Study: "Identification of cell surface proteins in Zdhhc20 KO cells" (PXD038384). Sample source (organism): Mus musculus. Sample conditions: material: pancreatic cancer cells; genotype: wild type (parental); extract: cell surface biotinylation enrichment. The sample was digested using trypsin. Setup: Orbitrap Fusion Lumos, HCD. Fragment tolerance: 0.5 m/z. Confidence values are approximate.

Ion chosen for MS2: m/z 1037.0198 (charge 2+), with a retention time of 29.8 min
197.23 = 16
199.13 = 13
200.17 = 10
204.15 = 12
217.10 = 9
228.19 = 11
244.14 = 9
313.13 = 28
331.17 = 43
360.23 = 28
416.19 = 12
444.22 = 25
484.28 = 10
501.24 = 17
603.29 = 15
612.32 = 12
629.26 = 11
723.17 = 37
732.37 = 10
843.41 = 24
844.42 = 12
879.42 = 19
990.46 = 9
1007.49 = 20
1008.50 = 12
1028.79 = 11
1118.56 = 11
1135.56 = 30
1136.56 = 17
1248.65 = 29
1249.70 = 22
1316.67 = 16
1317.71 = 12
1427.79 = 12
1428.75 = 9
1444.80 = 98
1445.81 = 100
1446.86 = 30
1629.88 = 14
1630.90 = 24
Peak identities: 360.23 = y3, 603.29 = y5, 732.37 = y6, 879.42 = y7, 1007.49 = y8, 1135.56 = y9, 1248.65 = y10, 1444.80 = y12, 723.17 = y12^2+, 1629.88 = y14, 217.10 = b2, 331.17 = b3, 444.22 = b4, 501.24 = b5, 629.26 = b6, 990.46 = y8-NH3, 1118.56 = y9-NH3, 1427.79 = y12-NH3, 199.13 = b2-H2O, 313.13 = b3-H2O, 484.28 = b5-NH3, 612.32 = b6-NH3, 416.19 = a4, 1028.79 = precursor-NH3^2+, 1008.50 = y8 isotope, 1136.56 = y9 isotope, 1249.70 = y10 isotope, 1428.75 = y12-NH3 isotope, 1445.81 = y12 isotope
Possible sequences:
#1 DTNLGQPVIQQFEQDGRK: 99%
Modified residues: none; Mass error: -1.8 ppm; Matched intensity: 79%; Bonds covered: 12 of 17; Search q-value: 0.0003; Neutral mass: 2072.025 Da; Residues whose order the peaks leave open: D1-T2, P7-V8, Q14-D15, G16-K18